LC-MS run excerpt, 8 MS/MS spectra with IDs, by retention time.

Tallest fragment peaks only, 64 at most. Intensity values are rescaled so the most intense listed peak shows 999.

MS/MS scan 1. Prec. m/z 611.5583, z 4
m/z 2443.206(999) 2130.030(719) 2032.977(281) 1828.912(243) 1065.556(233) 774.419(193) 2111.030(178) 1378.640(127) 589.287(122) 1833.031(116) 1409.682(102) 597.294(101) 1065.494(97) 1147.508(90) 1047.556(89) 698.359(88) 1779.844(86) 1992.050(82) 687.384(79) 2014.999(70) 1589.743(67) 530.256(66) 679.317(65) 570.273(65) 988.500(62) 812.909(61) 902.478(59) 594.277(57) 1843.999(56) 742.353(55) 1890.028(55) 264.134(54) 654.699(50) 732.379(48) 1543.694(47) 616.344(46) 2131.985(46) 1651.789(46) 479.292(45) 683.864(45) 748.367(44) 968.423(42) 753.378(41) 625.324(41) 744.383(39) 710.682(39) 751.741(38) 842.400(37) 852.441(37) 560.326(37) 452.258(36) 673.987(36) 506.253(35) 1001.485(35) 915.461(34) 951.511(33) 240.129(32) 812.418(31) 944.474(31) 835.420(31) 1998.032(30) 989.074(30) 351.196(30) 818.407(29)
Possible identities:
#1 GQKPGFGYGGRASDYKSAHKGFK [confident, 99%]
Formula: C110H163N33O31
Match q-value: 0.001
Fragment matches:
m/z 2443.206(999) [parent] 2130.030(719) [y20] 2032.977(281) [y19] 1828.912(243) [y17] 1065.556(233) [y9] 774.419(193) [y7] 2111.030(178) [?] 1378.640(127) [b14] 589.287(122) [?] 1833.031(116) [?] 1409.682(102) [?] 597.294(101) [b6-H2O] 1065.494(97) [y20++] 1147.508(90) [?] 1047.556(89) [y9-H2O] 698.359(88) [b20+++] 1779.844(86) [?] 1992.050(82) [?] 687.384(79) [y6] 2014.999(70) [y19-H2O] 1589.743(67) [?] 530.256(66) [?] 679.317(65) [?] 570.273(65) [?] 988.500(62) [y18++] 812.909(61) [?] 902.478(59) [?] 594.277(57) [?] 1843.999(56) [?] 742.353(55) [?] 1890.028(55) [?] 264.134(54) [?] 654.699(50) [?] 732.379(48) [?] 1543.694(47) [?] 616.344(46) [y5] 2131.985(46) [b21-H2O] 1651.789(46) [b16-H2O] 479.292(45) [y4] 683.864(45) [?] 748.367(44) [?] 968.423(42) [?] 753.378(41) [y21+++] 625.324(41) [y11-H2O++] 744.383(39) [?] 710.682(39) [y20+++] 751.741(38) [?] 842.400(37) [?] 852.441(37) [?] 560.326(37) [?] 452.258(36) [?] 673.987(36) [?] 506.253(35) [?] 1001.485(35) [?] 915.461(34) [?] 951.511(33) [?] 240.129(32) [?] 812.418(31) [?] 944.474(31) [?] 835.420(31) [b8] 1998.032(30) [?] 989.074(30) [?] 351.196(30) [y3] 818.407(29) [?]

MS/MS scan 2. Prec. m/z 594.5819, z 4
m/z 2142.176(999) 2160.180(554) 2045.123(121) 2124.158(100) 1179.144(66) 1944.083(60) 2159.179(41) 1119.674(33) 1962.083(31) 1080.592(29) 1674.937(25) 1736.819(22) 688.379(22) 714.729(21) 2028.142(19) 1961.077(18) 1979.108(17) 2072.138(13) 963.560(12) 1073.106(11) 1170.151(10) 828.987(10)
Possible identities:
#1 SKPTTADNKVVDRRRIRSLY [fairly confident, 90%]
Formula: C101H175N35O31
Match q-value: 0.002
Fragment matches:
m/z 2142.176(999) [y18-H2O] 2160.180(554) [y18] 2045.123(121) [y17-H2O] 2124.158(100) [?] 1179.144(66) [?] 1944.083(60) [y16-H2O] 2159.179(41) [?] 1119.674(33) [y8] 1962.083(31) [y16] 1080.592(29) [y18++] 1674.937(25) [?] 1736.819(22) [?] 688.379(22) [y17+++] 714.729(21) [?] 2028.142(19) [?] 1961.077(18) [?] 1979.108(17) [?] 2072.138(13) [?] 963.560(12) [?] 1073.106(11) [?] 1170.151(10) [?] 828.987(10) [y13-H2O++]

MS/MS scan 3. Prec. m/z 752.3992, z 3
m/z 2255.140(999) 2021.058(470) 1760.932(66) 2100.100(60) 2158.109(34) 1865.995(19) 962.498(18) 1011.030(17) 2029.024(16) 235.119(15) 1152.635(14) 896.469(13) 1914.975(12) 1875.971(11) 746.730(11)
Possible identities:
#1 PHPYPALTPEQKKELADIAH [fairly confident, 90%]
Formula: C103H159N27O30
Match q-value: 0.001
Fragment matches:
m/z 2255.140(999) [parent] 2021.058(470) [y18] 1760.932(66) [y16] 2100.100(60) [b19] 2158.109(34) [y19] 1865.995(19) [?] 962.498(18) [y17++] 1011.030(17) [y18++] 2029.024(16) [b18] 235.119(15) [b2] 1152.635(14) [y10] 896.469(13) [y8] 1914.975(12) [?] 1875.971(11) [?] 746.730(11) [parent-NH3+++]

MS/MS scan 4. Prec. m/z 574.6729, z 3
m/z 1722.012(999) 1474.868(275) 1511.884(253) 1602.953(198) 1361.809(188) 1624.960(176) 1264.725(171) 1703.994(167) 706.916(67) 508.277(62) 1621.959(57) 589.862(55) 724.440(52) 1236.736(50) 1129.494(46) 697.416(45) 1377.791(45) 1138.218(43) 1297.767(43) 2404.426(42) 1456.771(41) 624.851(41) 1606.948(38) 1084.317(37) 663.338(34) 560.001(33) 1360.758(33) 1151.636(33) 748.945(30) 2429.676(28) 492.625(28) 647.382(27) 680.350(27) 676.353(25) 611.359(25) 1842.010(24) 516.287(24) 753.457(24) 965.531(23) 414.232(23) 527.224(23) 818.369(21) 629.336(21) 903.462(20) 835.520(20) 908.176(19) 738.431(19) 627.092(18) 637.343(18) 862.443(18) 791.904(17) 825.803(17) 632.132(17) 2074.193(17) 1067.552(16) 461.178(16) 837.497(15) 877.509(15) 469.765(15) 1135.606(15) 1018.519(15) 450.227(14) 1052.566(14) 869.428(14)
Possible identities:
#1 PLVDTHSKRTLLIKT [confident, 99%]
Formula: C77H136N22O22
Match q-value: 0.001
Fragment matches:
m/z 1722.012(999) [parent] 1474.868(275) [b13] 1511.884(253) [y13] 1602.953(198) [b14] 1361.809(188) [b12] 1624.960(176) [y14] 1264.725(171) [?] 1703.994(167) [?] 706.916(67) [y12++] 508.277(62) [b5-H2O] 1621.959(57) [?] 589.862(55) [y10-H2O++] 724.440(52) [?] 1236.736(50) [?] 1129.494(46) [?] 697.416(45) [?] 1377.791(45) [?] 1138.218(43) [?] 1297.767(43) [y11] 2404.426(42) [?] 1456.771(41) [?] 624.851(41) [b11++] 1606.948(38) [y14-H2O] 1084.317(37) [?] 663.338(34) [b6] 560.001(33) [?] 1360.758(33) [?] 1151.636(33) [?] 748.945(30) [?] 2429.676(28) [?] 492.625(28) [?] 647.382(27) [?] 680.350(27) [?] 676.353(25) [?] 611.359(25) [?] 1842.010(24) [?] 516.287(24) [?] 753.457(24) [?] 965.531(23) [?] 414.232(23) [?] 527.224(23) [?] 818.369(21) [?] 629.336(21) [?] 903.462(20) [?] 835.520(20) [?] 908.176(19) [?] 738.431(19) [?] 627.092(18) [?] 637.343(18) [?] 862.443(18) [?] 791.904(17) [?] 825.803(17) [?] 632.132(17) [?] 2074.193(17) [?] 1067.552(16) [?] 461.178(16) [?] 837.497(15) [?] 877.509(15) [?] 469.765(15) [?] 1135.606(15) [b10] 1018.519(15) [?] 450.227(14) [?] 1052.566(14) [?] 869.428(14) [?]

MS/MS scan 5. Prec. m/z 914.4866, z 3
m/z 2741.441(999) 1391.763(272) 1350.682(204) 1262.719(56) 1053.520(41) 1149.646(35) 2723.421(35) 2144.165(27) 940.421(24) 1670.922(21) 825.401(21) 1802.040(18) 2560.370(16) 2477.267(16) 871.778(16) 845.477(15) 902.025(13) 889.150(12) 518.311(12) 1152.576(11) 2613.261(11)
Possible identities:
#1 KHVPRAVFVDLEPTVIDEVRTGTY [fairly confident, 90%]
Formula: C124H197N33O37
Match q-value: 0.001
Fragment matches:
m/z 2741.441(999) [parent] 1391.763(272) [b12] 1350.682(204) [y12] 1262.719(56) [b11] 1053.520(41) [y9] 1149.646(35) [b10] 2723.421(35) [?] 2144.165(27) [?] 940.421(24) [y8] 1670.922(21) [b15-H2O] 825.401(21) [y7] 1802.040(18) [b16] 2560.370(16) [b23] 2477.267(16) [?] 871.778(16) [y23+++] 845.477(15) [?] 902.025(13) [?] 889.150(12) [?] 518.311(12) [?] 1152.576(11) [y10] 2613.261(11) [?]

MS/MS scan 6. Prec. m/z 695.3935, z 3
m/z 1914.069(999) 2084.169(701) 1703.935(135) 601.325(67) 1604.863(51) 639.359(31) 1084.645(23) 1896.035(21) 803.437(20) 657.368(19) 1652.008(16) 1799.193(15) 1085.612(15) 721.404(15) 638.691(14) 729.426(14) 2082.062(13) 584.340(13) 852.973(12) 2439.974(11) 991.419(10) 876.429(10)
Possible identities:
#1 GIPIVYELDKNLKPIKPM[Oxidation] [fairly confident, 90%]
Formula: C97H162N22O26S
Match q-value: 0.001
Fragment matches:
m/z 1914.069(999) [y16] 2084.169(701) [parent] 1703.935(135) [y14] 601.325(67) [y5] 1604.863(51) [y13] 639.359(31) [?] 1084.645(23) [y9] 1896.035(21) [y16-H2O] 803.437(20) [?] 657.368(19) [?] 1652.008(16) [?] 1799.193(15) [?] 1085.612(15) [?] 721.404(15) [y12++] 638.691(14) [y16+++] 729.426(14) [y6] 2082.062(13) [?] 584.340(13) [?] 852.973(12) [?] 2439.974(11) [?] 991.419(10) [?] 876.429(10) [?]

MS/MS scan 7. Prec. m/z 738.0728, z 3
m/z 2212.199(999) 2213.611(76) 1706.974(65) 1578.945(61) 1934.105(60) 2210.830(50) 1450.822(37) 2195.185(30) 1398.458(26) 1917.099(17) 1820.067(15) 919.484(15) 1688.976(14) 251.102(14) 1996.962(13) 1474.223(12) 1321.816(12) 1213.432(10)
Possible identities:
#1 DYNIQKESTLHLVLRLRGG [fairly confident, 90%]
Formula: C97H162N30O29
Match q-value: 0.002
Fragment matches:
m/z 2212.199(999) [parent] 2213.611(76) [?] 1706.974(65) [y15] 1578.945(61) [y14] 1934.105(60) [y17] 2210.830(50) [?] 1450.822(37) [y13] 2195.185(30) [?] 1398.458(26) [?] 1917.099(17) [y17-NH3] 1820.067(15) [y16] 919.484(15) [?] 1688.976(14) [y15-H2O] 251.102(14) [a2] 1996.962(13) [?] 1474.223(12) [?] 1321.816(12) [y12] 1213.432(10) [?]

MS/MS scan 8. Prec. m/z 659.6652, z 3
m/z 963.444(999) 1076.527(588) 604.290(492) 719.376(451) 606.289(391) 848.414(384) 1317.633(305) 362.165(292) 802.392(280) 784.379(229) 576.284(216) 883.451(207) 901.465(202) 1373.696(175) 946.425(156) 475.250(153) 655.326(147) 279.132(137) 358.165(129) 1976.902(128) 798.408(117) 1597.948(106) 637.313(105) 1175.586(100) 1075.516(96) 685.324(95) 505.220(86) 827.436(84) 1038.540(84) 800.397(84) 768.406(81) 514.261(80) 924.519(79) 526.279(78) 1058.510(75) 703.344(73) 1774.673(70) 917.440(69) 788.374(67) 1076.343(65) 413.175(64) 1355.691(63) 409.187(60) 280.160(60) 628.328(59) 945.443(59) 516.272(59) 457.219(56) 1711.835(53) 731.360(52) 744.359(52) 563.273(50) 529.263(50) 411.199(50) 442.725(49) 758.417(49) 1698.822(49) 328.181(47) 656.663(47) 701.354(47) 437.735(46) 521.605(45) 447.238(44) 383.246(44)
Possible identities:
#1 FVDLEPTVIDEIRNGPY [confident, 99%]
Formula: C90H137N21O29
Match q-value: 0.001
Fragment matches:
m/z 963.444(999) [y8] 1076.527(588) [y9] 604.290(492) [b5] 719.376(451) [y6] 606.289(391) [y5] 848.414(384) [y7] 1317.633(305) [?] 362.165(292) [b3] 802.392(280) [b7] 784.379(229) [b7-H2O] 576.284(216) [?] 883.451(207) [b8-H2O] 901.465(202) [b8] 1373.696(175) [y12] 946.425(156) [y8-NH3] 475.250(153) [b4] 655.326(147) [internal PTVIDE] 279.132(137) [y2] 358.165(129) [?] 1976.902(128) [?] 798.408(117) [?] 1597.948(106) [?] 637.313(105) [?] 1175.586(100) [y10] 1075.516(96) [?] 685.324(95) [?] 505.220(86) [?] 827.436(84) [?] 1038.540(84) [?] 800.397(84) [?] 768.406(81) [?] 514.261(80) [internal DEIR] 924.519(79) [?] 526.279(78) [internal PTVID] 1058.510(75) [y9-H2O] 703.344(73) [?] 1774.673(70) [?] 917.440(69) [?] 788.374(67) [?] 1076.343(65) [?] 413.175(64) [?] 1355.691(63) [y12-H2O] 409.187(60) [?] 280.160(60) [?] 628.328(59) [?] 945.443(59) [y8-H2O] 516.272(59) [?] 457.219(56) [internal VDLE] 1711.835(53) [?] 731.360(52) [?] 744.359(52) [?] 563.273(50) [?] 529.263(50) [?] 411.199(50) [?] 442.725(49) [?] 758.417(49) [?] 1698.822(49) [b15] 328.181(47) [internal VDL] 656.663(47) [?] 701.354(47) [b6] 437.735(46) [?] 521.605(45) [?] 447.238(44) [?] 383.246(44) [?]

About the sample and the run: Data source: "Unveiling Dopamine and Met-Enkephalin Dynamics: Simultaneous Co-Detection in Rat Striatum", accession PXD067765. The sample was obtained from Rattus norvegicus. Fast-scan cyclic voltammetry at carbon microelectrodes was used to co-detect dopamine and met-enkephalin release in rat striatal slices under electrical stimulation of varying parameters. Peptides released from slices were captured on C18 microbeads and analysed by mass spectrometry to validate the enkephalin signals. Conditions of this sample: material: striatal slice releasate; extract: C18 microbead capture. Peptides analyzed as is, no protease digest. MS used: timsTOF Pro 2.